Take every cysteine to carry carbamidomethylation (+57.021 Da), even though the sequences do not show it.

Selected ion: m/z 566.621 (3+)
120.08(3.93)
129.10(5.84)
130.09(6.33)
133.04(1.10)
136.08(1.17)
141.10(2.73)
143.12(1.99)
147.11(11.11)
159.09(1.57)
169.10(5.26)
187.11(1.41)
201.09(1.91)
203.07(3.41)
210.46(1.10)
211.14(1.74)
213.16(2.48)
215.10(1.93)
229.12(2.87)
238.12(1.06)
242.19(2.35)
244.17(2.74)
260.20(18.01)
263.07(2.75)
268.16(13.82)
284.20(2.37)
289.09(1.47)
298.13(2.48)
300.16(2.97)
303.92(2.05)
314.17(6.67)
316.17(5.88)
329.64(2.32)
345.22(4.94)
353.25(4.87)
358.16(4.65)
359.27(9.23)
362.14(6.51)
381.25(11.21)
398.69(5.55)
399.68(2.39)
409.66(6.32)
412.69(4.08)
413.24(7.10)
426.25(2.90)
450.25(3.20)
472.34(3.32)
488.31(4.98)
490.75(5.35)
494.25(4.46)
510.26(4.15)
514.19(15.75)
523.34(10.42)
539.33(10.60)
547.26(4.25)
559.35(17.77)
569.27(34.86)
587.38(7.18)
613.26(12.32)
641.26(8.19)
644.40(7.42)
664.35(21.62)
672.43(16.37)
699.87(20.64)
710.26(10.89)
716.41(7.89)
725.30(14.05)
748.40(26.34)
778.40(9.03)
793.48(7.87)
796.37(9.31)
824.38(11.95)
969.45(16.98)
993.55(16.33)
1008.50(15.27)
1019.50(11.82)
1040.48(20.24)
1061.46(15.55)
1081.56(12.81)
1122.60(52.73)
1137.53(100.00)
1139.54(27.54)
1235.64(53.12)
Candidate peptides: none found

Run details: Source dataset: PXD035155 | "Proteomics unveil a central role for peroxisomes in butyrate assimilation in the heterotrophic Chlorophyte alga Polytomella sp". This sample is of Polytomella sp. SAG 198.80 origin. The sample was digested using trypsin. For these measurements the instrument was Q Exactive HF.